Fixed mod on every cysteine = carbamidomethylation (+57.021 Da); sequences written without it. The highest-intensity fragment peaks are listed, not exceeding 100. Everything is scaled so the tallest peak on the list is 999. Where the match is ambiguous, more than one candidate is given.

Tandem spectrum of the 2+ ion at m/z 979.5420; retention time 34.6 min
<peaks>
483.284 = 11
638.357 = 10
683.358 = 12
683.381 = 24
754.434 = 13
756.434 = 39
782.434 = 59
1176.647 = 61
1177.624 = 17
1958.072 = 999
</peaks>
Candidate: NAALLAEVPHSVPAVTVNR
P(correct): 0.60
Next best: anything else (prob. 0.40)
Observed mass: 1957.069 Da
Ions assigned: b5 at 483.284; y12^2 at 638.357; b7 at 683.381; y7 at 756.434; b8 at 782.434; y11 at 1176.647; precursor at 1958.072

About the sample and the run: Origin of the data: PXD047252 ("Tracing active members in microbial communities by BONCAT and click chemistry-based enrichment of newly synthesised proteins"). The study's record names Saccharomyces cerevisiae and Escherichia coli str. K-12 substr. W3110. The sample: extract: newly synthesised protein eluate (amino acid-blocked streptavidin beads). enzyme=trypsin. Run on Bruker Daltonics timsTOF series.